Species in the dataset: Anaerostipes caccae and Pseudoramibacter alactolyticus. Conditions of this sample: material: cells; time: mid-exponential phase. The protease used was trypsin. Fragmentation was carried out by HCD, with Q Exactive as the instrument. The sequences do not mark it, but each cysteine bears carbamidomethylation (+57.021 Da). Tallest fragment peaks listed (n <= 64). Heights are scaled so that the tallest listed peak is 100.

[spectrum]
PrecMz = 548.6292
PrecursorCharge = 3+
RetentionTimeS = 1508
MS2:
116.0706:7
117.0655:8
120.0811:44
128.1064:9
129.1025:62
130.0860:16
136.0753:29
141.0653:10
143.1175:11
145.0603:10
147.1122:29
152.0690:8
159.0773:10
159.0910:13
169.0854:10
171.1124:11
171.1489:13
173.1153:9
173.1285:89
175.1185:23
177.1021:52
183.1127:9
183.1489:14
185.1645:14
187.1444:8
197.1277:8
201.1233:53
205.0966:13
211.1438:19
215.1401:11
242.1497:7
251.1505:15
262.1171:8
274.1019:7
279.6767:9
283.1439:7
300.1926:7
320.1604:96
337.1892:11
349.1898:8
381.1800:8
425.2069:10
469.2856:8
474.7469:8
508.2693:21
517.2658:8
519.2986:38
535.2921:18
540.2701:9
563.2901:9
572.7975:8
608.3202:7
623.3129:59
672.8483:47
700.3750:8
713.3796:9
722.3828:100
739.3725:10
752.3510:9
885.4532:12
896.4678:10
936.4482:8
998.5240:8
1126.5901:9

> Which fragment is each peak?
173.1285: a2
175.1185: y1
183.1127: b2-H2O
201.1233: b2
279.6767: y4(2+)
300.1926: b3
337.1892: y5(2+)
508.2693: y8(2+)
623.3129: y10(2+)
672.8483: y11(2+)
713.3796: y12-H2O(2+)
722.3828: y12(2+)

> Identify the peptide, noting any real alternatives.
TVVVTEINDDRINR
ID confidence: 99%